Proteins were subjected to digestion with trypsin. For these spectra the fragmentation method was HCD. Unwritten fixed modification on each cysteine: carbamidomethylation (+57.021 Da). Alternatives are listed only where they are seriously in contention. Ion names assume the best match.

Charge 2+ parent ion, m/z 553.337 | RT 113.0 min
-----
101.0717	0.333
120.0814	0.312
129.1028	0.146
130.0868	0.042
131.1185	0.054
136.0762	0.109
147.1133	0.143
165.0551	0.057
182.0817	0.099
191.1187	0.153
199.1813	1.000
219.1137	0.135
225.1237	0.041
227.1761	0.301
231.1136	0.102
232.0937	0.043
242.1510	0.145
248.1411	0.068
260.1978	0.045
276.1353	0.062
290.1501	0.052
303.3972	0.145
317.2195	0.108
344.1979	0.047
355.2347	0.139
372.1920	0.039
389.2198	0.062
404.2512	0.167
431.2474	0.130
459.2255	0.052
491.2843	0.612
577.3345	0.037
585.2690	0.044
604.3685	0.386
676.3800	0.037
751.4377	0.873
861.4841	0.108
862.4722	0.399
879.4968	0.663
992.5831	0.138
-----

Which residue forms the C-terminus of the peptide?
K = lysine.

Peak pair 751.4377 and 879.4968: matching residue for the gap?
The gap comes to 128.0591. The residue that fits is glutamine (Q), residue mass 128.0586.

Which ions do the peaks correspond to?
y1+ (147.11); y2+ (260.20); y3+ (317.22); y4+ (404.25); y5+ (491.28); y6+ (604.37); y7+ (751.44); y8+ (879.50); y9+ (992.58); b2+ (227.18); b3+ (355.23); y1-H2O+ (129.10); y1-NH3+ (130.09); y8-H2O+ (861.48); y8-NH3+ (862.47); y8-H2O++ (431.25); a2+ (199.18); internal SSG (232.09); internal LQ (242.15); internal QF-CO (248.14); internal QF (276.14); internal LQF (389.22); immonium Q (101.07); immonium F (120.08)

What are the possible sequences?
1) LLQFISSGLK (firm)